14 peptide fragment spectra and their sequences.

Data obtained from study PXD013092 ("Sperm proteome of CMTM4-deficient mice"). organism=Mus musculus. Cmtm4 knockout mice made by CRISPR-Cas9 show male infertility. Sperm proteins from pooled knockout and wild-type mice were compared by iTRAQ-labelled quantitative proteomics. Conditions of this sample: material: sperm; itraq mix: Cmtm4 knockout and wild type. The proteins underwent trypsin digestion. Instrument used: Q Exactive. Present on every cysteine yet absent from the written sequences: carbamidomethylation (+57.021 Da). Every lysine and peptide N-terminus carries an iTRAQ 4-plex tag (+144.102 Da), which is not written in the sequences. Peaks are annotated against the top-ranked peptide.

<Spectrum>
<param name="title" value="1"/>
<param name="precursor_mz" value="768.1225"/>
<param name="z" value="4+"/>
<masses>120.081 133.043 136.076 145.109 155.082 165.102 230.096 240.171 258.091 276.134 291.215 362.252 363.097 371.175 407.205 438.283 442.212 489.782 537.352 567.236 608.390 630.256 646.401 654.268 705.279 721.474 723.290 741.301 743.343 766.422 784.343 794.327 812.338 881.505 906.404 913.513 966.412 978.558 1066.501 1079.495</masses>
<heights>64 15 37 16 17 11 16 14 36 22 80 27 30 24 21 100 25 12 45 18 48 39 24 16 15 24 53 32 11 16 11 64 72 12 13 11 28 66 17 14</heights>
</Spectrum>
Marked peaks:
ion	m/z
y1 +K	291.215
y2 +F	438.283
y3 +V	537.352
y4 +A	608.390
y5 +L	721.474
y6 +C	881.505
y7 +P	978.558
y7 2+	489.782
b2 +FD	407.205
b3 +C	567.236
b4 +S	654.268
b5 +S	741.301
b6 +A	812.338
b8 +PG	966.412
b9 +I	1079.495
b5-H2O	723.290
b6-H2O	794.327
a6	784.343
internal PG	155.082
internal PC-CO	230.096
internal PC	258.091
internal FQ	276.134
internal DCS	363.097
internal PCL	371.175
internal PCLA	442.212
internal PGICSD	630.256
Imm-F	120.081
Imm-C(cam)	133.043
Imm-Y	136.076
intact tag	145.109
Best hit: FDCSSAPGICSDLYVFQPCLAVFK [99%]
Mods: only the fixed ones | Organism: Mus musculus

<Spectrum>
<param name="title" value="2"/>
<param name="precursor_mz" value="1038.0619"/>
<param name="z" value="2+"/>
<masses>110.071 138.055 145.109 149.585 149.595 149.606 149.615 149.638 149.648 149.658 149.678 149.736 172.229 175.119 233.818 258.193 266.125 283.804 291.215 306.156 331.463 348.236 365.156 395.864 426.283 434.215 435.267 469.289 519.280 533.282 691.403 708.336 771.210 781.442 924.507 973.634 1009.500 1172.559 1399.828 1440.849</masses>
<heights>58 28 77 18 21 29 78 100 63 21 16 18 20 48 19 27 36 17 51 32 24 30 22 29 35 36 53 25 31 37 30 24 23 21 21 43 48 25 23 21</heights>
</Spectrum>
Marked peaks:
ion	m/z
y1 +K	291.215
y2 +G	348.236
y3 +S	435.267
y10	1009.500
y11 +Y	1172.559
b1 +I	258.193
b3 +PA	426.283
b5 +HQ	691.403
internal PAH	306.156
internal PAHQ	434.215
internal PAHQV	533.282
Imm-H	110.071
intact tag	145.109
Best hit: IPAHQVLYSTSGGNASGK [90%]
Mods: only the fixed ones | Organism: Mus musculus

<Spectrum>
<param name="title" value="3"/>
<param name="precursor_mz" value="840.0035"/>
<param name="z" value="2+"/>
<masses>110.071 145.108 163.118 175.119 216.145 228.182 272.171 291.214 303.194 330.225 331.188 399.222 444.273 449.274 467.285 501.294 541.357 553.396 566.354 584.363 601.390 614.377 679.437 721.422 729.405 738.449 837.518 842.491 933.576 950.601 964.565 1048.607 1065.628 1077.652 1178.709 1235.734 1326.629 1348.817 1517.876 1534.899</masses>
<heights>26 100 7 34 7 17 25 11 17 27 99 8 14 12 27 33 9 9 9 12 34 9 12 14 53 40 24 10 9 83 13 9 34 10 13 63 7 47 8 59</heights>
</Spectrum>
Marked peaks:
ion	m/z
y1 +R	175.119
y2 +P	272.171
y4 +GK	601.390
y5 +H	738.449
y6 +V	837.518
y7 +L	950.601
y8 +D	1065.628
y9 +L	1178.709
y10 +G	1235.734
y11 +I	1348.817
b1 +W	331.188
b2 +I	444.273
b3 +G	501.294
b4 +L	614.377
b5 +D	729.405
b6 +L	842.491
y4-NH3	584.363
y5-NH3	721.422
y7-NH3	933.576
y8-NH3	1048.607
a1	303.194
internal GK	330.225
internal IGLD	399.222
internal HGK	467.285
internal VHGK	566.354
Imm-H	110.071
intact tag	145.108
Best hit: WIGLDLVHGKPR [99%]
Mods: only the fixed ones | Organism: Mus musculus

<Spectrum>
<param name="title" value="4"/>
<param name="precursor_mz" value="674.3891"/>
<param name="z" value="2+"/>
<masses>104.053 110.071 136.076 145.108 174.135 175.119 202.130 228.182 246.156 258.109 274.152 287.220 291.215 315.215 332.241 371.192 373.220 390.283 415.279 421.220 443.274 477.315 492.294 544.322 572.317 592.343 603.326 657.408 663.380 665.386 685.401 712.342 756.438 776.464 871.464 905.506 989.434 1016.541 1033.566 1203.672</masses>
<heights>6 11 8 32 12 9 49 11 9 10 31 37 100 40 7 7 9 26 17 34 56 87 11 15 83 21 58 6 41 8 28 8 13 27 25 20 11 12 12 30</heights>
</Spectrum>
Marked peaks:
ion	m/z
y1 +K	291.215
y2 +V	390.283
y3 +S	477.315
y4 +D	592.343
y5 +A	663.380
y6 +I	776.464
y7 +E	905.506
y8 +Q	1033.566
b1 +G	202.130
b2 +I	315.215
b3 +Q	443.274
b4 +E	572.317
b5 +I	685.401
b6 +A	756.438
b7 +D	871.464
y8-NH3	1016.541
a1	174.135
a2	287.220
a3	415.279
a4	544.322
a5	657.408
parent-H2O 2+	665.386
internal QE	258.109
internal IQE	371.192
intact tag	145.108
Best hit: GIQEIADSVK [99%]
Mods: only the fixed ones | Organism: Mus musculus

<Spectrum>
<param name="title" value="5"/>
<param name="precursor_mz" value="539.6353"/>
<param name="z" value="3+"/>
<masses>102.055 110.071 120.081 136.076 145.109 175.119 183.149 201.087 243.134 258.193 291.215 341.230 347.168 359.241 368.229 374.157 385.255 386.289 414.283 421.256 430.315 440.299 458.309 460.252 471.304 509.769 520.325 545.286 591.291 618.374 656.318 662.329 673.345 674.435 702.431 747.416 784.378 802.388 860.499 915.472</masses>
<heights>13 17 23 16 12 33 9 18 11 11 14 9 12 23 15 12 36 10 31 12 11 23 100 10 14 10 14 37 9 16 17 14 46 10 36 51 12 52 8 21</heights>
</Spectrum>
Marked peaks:
ion	m/z
y1 +R	175.119
y3 +PI	385.255
y4 +C	545.286
y5 +Q	673.345
y6 +E	802.388
y7 +L	915.472
b1 +I	258.193
b2 +T	359.241
b3 +V	458.309
b5 +PF	702.431
y3-NH3	368.229
y5-NH3	656.318
y6-H2O	784.378
b2-H2O	341.230
b3-H2O	440.299
a3	430.315
a5	674.435
internal LE	243.134
Imm-E	102.055
Imm-F	120.081
intact tag	145.109
Best hit: ITVPFLEQCPIR [99%]
Mods: only the fixed ones | Organism: Mus musculus

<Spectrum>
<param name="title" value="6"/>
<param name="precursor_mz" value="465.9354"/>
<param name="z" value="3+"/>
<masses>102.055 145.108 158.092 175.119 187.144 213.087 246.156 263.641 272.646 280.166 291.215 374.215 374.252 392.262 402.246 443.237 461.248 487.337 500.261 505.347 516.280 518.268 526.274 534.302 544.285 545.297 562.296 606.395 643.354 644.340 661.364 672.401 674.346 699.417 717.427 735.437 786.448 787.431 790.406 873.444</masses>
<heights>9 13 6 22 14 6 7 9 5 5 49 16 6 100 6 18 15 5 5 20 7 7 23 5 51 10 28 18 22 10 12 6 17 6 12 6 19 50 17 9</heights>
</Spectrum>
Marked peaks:
ion	m/z
y1 +K	291.215
y2 +T	392.262
y3 +L	505.347
y4 +T	606.395
y5 +E	735.437
b1 +T	246.156
b2 +Q	374.215
b3 +S	461.248
b4 +T	562.296
b5 +V	661.364
b6 +E	790.406
y2-H2O	374.252
y3-H2O	487.337
y5-H2O	717.427
b3-H2O	443.237
b4-H2O	544.285
b5-H2O	643.354
b5-NH3	644.340
b7-H2O	873.444
a4	534.302
Imm-E	102.055
intact tag	145.108
Best hit: TQSTVETLTK [99%]
Mods: only the fixed ones | Organism: Mus musculus

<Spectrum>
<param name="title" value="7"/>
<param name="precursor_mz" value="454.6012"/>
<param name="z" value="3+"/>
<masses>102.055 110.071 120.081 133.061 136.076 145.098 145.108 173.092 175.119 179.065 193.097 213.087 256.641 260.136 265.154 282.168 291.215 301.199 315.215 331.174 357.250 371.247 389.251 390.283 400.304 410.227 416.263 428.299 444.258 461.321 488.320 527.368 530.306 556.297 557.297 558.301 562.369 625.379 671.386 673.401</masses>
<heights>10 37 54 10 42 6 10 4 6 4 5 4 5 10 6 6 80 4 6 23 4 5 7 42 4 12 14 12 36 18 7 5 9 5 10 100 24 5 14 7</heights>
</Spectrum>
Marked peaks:
ion	m/z
y1 +K	291.215
y2 +V	390.283
y3 +A	461.321
y4 +T	562.369
b1 +D	260.136
b2 +A	331.174
b3 +L	444.258
b4 +N	558.301
b5 +I	671.386
y5-H2O	673.401
a3	416.263
a4	530.306
internal TA-CO	145.098
internal TA	173.092
Imm-E	102.055
intact tag	145.108
Best hit: DALNIETAVK [99%]
Mods: only the fixed ones | Organism: Mus musculus

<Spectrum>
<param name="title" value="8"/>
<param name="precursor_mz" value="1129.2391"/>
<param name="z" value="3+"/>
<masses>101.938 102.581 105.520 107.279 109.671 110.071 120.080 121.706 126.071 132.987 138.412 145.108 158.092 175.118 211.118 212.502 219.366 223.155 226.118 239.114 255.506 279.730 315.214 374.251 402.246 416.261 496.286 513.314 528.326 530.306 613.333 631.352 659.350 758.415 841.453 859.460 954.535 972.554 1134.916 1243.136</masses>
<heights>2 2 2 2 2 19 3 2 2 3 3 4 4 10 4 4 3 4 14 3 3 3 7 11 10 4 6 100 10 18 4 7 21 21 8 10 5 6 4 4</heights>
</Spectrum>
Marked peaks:
ion	m/z
y1 +R	175.118
y3 +QL	416.261
y4 +P	513.314
b3 +SGL	402.246
b4 +Q	530.306
b5 +E	659.350
b6 +V	758.415
b7 +T	859.460
b8 +L	972.554
y1-NH3	158.092
y4-NH3	496.286
b7-H2O	841.453
b8-H2O	954.535
a3	374.251
a5	631.352
internal TH-CO	211.118
internal PQ	226.118
internal TH	239.114
Imm-H	110.071
Imm-F	120.080
intact tag	145.108
Best hit: SGLQEVTLTDEVTHLNCWQAAFLDPQLR [90%]
Mods: only the fixed ones | Organism: Mus musculus

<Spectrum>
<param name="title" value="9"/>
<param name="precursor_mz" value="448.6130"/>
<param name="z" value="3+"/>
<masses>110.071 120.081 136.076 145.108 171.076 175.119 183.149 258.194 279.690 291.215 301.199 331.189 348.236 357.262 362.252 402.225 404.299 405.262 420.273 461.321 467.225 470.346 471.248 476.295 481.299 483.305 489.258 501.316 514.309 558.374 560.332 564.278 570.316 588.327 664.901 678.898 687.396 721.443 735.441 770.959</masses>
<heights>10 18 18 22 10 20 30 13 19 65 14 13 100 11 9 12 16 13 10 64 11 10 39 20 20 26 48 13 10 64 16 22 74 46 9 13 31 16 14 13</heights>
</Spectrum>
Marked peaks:
ion	m/z
y1 +K	291.215
y2 +G	348.236
y3 +L	461.321
y4 +P	558.374
y4 2+	279.690
b1 +W	331.189
b2 +A	402.225
b3 +S	489.258
b4 +V	588.327
b5 +V	687.396
b3-H2O	471.248
b4-H2O	570.316
a4	560.332
intact tag	145.108
Best hit: WASVVVPLGK [99%]
Mods: only the fixed ones

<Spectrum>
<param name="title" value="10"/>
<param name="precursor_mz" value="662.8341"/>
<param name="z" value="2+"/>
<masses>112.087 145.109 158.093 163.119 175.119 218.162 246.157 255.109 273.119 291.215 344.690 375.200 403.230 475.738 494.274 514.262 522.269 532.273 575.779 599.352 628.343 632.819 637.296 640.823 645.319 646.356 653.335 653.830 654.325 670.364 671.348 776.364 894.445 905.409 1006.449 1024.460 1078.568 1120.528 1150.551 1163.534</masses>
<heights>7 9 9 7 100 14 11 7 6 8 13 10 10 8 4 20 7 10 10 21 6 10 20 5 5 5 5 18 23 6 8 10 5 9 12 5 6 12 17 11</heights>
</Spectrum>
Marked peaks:
ion	m/z
y1 +R	175.119
y3 +LD	403.230
y4 +E	532.273
y5 2+ +R	344.690
y7 2+ +FD	475.738
b1 +T	246.157
b2 +E	375.200
b3 +F	522.269
b4 +D	637.296
b8	1150.551
b8 2+	575.779
y1-NH3	158.093
y2-NH3	273.119
y4-H2O	514.262
y5-H2O	670.364
y5-NH3	671.348
b5-NH3	776.364
b6-NH3	905.409
a1	218.162
a3	494.274
parent-H2O 2+	653.830
parent-NH3 2+	654.325
Imm-R-NH3	112.087
intact tag	145.109
Best hit: TEFDRELDR [99%]
Mods: only the fixed ones | Organism: Mus musculus

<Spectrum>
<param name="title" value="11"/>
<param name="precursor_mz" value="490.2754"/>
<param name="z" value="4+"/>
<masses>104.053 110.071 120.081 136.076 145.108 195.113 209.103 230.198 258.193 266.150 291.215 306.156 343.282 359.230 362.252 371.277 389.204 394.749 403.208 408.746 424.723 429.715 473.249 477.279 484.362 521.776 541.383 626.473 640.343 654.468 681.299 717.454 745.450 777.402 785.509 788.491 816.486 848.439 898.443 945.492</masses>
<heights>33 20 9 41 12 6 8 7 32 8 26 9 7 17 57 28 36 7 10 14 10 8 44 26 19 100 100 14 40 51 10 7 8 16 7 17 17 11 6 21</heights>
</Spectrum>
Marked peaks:
ion	m/z
y1 +K	291.215
y2 +A	362.252
y3 +D	477.279
y4 +Y	640.343
y5 +H	777.402
y5 2+	389.204
y6 +A	848.439
y6 2+	424.723
y7 +P	945.492
y7 2+	473.249
y8 2+ +P	521.776
b1 +L	258.193
b2 +I	371.277
b3 +L	484.362
b4 +G	541.383
b5 +L	654.468
b6 +M	785.509
a1	230.198
a2	343.282
a5	626.473
internal PP	195.113
internal AH	209.103
internal PPA	266.150
internal PAH	306.156
internal PPAH	403.208
internal PPAHYD	681.299
Imm-M	104.053
Imm-H	110.071
Imm-Y	136.076
intact tag	145.108
Best hit: LILGLMMPPAHYDAK [99%]
Mods: only the fixed ones

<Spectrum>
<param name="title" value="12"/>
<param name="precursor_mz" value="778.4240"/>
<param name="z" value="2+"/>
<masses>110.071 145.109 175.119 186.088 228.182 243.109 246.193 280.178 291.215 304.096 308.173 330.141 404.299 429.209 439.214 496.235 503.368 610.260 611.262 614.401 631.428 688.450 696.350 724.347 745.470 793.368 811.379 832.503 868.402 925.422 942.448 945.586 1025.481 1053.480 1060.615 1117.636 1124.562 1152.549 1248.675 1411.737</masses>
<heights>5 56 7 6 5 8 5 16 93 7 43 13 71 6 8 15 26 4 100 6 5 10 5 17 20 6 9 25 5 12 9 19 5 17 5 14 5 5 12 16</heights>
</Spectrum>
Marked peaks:
ion	m/z
y1 +K	291.215
y2 +L	404.299
y3 +V	503.368
y4 +Q	631.428
y5 +G	688.450
y6 +G	745.470
y7 +S	832.503
y8 +L	945.586
y9 +D	1060.615
y10 +G	1117.636
y11 +M	1248.675
b1 +Y	308.173
b2 +M	439.214
b3 +G	496.235
b4 +D	611.262
b5 +L	724.347
b6 +S	811.379
b7 +G	868.402
b8 +G	925.422
b9 +Q	1053.480
b10 +V	1152.549
y4-NH3	614.401
b6-H2O	793.368
a1	280.178
a5	696.350
a9	1025.481
a10	1124.562
internal GQ	186.088
internal GGQ	243.109
internal MGD	304.096
internal SGGQ	330.141
intact tag	145.109
Best hit: YMGDLSGGQVLK [99%]
Mods: only the fixed ones | Organism: Mus musculus

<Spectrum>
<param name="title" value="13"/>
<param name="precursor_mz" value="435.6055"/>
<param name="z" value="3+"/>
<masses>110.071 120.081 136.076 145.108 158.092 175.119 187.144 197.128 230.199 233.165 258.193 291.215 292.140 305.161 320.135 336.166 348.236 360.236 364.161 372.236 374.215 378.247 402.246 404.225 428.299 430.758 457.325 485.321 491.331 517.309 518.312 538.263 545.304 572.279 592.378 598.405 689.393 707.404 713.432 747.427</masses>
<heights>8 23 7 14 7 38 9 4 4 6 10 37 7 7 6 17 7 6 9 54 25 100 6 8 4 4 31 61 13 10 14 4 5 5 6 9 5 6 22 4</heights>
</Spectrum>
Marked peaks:
ion	m/z
y1 +K	291.215
y2 +S	378.247
y3 +L	491.331
y4 +T	592.378
y5 +D	707.404
b1 +L	258.193
b2 +N	372.236
b3 +I	485.321
b4 +L	598.405
b5 +D	713.432
y2-H2O	360.236
y5-H2O	689.393
a1	230.199
a3	457.325
intact tag	145.108
Best hit: LNILDTLSK [99%]
Mods: only the fixed ones | Organism: Mus musculus

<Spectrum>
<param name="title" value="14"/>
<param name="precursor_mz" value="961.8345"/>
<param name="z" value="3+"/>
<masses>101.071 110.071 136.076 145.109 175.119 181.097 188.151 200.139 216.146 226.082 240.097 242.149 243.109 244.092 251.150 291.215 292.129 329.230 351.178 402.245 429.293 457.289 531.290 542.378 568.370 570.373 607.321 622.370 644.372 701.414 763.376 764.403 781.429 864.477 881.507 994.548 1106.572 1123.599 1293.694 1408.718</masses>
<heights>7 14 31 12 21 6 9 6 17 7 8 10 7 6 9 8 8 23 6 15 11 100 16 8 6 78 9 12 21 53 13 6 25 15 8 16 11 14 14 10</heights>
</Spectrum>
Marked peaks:
ion	m/z
y1 +R	175.119
y3 +QV	402.245
y4 +E	531.290
y5 +L	644.372
y6 +H	781.429
y8 +NV	994.548
y11 +GLE	1293.694
y12 +D	1408.718
b1 +A	216.146
b2 +I	329.230
b3 +Q	457.289
b4 +I	570.373
b5 +M	701.414
b6 +Y	864.477
b8 +QN	1106.572
y6-NH3	764.403
a1	188.151
a3	429.293
a4	542.378
internal IQ	242.149
internal QN	243.109
internal QD	244.092
internal HL	251.150
internal YQ	292.129
internal NVH	351.178
Imm-Q	101.071
Imm-H	110.071
Imm-Y	136.076
intact tag	145.109
Best hit: AIQIMYQNLQQDGLENVHLEQVR [99%]
Mods: only the fixed ones | Organism: Mus musculus